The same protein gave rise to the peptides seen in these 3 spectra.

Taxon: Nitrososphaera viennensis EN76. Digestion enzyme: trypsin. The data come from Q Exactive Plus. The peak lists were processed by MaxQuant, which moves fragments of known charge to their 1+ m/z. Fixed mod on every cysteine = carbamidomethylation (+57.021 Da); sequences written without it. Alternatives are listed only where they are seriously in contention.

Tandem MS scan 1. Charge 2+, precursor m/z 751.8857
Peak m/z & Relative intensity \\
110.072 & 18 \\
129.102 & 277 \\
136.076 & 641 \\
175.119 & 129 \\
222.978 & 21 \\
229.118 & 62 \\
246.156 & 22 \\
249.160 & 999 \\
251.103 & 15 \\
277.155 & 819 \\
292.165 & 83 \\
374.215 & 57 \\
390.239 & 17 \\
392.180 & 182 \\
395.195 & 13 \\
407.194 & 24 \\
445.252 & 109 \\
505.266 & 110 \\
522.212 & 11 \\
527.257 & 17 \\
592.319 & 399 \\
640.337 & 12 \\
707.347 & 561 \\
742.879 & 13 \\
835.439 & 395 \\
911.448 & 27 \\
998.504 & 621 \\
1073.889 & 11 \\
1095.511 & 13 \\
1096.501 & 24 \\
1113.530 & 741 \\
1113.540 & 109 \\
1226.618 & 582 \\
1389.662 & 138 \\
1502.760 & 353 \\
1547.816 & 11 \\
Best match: LYIDYKDFAQAR
Est. probability: 99%
Competing matches: none in contention
Assigned peaks:
a2: 249.160
b2: 277.155
y9: 1113.530
imm(Y): 136.076
y8: 998.504
y10: 1226.618
y6: 707.347
y5: 592.319
y7: 835.439
precursor: 1502.760
internal-YID: 392.180
y1: 175.119
b4: 505.266
y4: 445.252
internal-YK: 292.165
internal-ID: 229.118
y3: 374.215
b7: 911.448
y9-NH3: 1096.501
internal-DYK: 407.194
y2: 246.156
b3: 390.239
precursor-H2O++: 742.879

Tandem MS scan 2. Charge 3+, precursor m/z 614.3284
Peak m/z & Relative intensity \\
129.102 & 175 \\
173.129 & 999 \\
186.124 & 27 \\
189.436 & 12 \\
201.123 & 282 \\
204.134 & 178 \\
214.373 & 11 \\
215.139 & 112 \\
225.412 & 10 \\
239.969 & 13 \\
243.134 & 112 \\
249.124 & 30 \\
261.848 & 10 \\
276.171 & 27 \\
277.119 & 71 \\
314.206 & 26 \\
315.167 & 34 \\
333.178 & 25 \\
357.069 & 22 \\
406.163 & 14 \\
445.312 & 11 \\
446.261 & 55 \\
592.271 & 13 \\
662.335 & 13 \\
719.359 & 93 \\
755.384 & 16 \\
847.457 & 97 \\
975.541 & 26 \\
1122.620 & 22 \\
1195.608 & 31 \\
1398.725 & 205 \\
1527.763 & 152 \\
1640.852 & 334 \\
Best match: SLLEFEFKKGTDLEGK
Est. probability: 99%
Competing matches: none in contention
Assigned peaks:
a2: 173.129
y14: 1640.852
b2: 201.123
y12: 1398.725
y2: 204.134
y1-H2O: 129.102
y13: 1527.763
internal-LE-CO: 215.139
internal-LE: 243.134
y8: 847.457
b6: 719.359
internal-EF: 277.119
y4: 446.261
y3-H2O: 315.167
internal-EF-CO: 249.124
y2-H2O: 186.124
internal-FK: 276.171
b3: 314.206
y9: 975.541
y3: 333.178
b9: 1122.620
y13-H2O++: 755.384
internal-EFE: 406.163
y6: 662.335

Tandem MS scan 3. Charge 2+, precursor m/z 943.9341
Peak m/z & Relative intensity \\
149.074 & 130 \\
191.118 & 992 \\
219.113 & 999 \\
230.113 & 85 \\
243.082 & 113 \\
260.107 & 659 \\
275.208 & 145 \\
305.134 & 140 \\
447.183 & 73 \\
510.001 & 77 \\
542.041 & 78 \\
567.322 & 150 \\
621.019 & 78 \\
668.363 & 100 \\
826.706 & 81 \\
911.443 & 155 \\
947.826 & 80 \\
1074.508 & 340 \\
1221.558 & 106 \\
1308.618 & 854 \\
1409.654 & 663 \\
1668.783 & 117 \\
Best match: AFMQTSFYNETYEKK
Est. probability: 99%
Competing matches: none in contention
Assigned peaks:
b2: 219.113
a2: 191.118
y10: 1308.618
y11: 1409.654
internal-MQ: 260.107
y8: 1074.508
y7: 911.443
y4: 567.322
y2: 275.208
y13: 1668.783
y9: 1221.558
y5: 668.363
internal-QT: 230.113

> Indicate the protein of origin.
Putative hydroxymethylglutaryl-CoA synthase (hcs, A0A060HLX3).

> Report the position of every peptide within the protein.
LYIDYKDFAQAR (20-31), AFMQTSFYNETYEKK (325-339), SLLEFEFKKGTDLEGK (364-379).

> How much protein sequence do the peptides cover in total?
The protein has 470 residues and they cover 43 of them (9%).